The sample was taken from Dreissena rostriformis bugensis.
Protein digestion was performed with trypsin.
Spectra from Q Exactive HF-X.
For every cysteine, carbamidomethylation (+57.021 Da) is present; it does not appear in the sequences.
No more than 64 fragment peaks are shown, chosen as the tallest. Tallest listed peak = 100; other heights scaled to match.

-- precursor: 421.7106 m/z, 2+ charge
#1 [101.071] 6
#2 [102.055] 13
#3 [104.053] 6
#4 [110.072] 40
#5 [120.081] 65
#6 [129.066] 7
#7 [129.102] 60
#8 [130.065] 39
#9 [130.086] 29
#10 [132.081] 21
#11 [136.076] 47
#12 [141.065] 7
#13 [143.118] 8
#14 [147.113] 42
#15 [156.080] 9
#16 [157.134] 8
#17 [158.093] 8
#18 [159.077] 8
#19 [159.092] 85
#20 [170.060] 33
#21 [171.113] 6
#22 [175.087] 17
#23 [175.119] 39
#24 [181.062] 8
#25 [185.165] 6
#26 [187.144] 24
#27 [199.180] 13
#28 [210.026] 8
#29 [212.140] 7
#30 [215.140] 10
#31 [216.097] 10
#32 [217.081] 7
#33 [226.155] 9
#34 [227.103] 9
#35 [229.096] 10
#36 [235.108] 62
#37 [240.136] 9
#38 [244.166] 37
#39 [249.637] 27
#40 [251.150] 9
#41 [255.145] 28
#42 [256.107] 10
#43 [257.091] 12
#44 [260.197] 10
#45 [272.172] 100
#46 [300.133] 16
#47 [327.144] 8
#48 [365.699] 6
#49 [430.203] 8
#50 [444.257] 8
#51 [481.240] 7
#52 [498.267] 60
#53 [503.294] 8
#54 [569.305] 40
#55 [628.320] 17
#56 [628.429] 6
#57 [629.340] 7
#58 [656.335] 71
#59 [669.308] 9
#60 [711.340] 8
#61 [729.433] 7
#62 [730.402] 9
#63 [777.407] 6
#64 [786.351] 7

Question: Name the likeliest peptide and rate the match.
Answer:
1. WSAPEPR	99%

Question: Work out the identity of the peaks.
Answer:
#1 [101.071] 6 none
#2 [102.055] 13 imm(E)
#3 [104.053] 6 none
#4 [110.072] 40 none
#5 [120.081] 65 none
#6 [129.066] 7 none
#7 [129.102] 60 none
#8 [130.065] 39 none
#9 [130.086] 29 none
#10 [132.081] 21 none
#11 [136.076] 47 none
#12 [141.065] 7 none
#13 [143.118] 8 none
#14 [147.113] 42 none
#15 [156.080] 9 none
#16 [157.134] 8 none
#17 [158.093] 8 y1-NH3
#18 [159.077] 8 none
#19 [159.092] 85 imm(W)
#20 [170.060] 33 none
#21 [171.113] 6 none
#22 [175.087] 17 none
#23 [175.119] 39 y1
#24 [181.062] 8 none
#25 [185.165] 6 none
#26 [187.144] 24 none
#27 [199.180] 13 none
#28 [210.026] 8 none
#29 [212.140] 7 none
#30 [215.140] 10 none
#31 [216.097] 10 none
#32 [217.081] 7 none
#33 [226.155] 9 none
#34 [227.103] 9 none
#35 [229.096] 10 none
#36 [235.108] 62 none
#37 [240.136] 9 none
#38 [244.166] 37 none
#39 [249.637] 27 y4^2
#40 [251.150] 9 none
#41 [255.145] 28 y2-NH3
#42 [256.107] 10 b2-H2O
#43 [257.091] 12 none
#44 [260.197] 10 none
#45 [272.172] 100 y2
#46 [300.133] 16 none
#47 [327.144] 8 b3-H2O
#48 [365.699] 6 none
#49 [430.203] 8 none
#50 [444.257] 8 none
#51 [481.240] 7 y4-NH3
#52 [498.267] 60 y4
#53 [503.294] 8 none
#54 [569.305] 40 y5
#55 [628.320] 17 none
#56 [628.429] 6 none
#57 [629.340] 7 none
#58 [656.335] 71 y6
#59 [669.308] 9 none
#60 [711.340] 8 none
#61 [729.433] 7 none
#62 [730.402] 9 none
#63 [777.407] 6 none
#64 [786.351] 7 none

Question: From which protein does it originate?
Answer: Fe2OG dioxygenase domain-containing protein (DPMN_117185, A0A9D4QU75, Dreissena polymorpha), residues 323 to 329 (other genes whose proteins hold it: 4).

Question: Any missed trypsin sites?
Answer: The peptide contains none.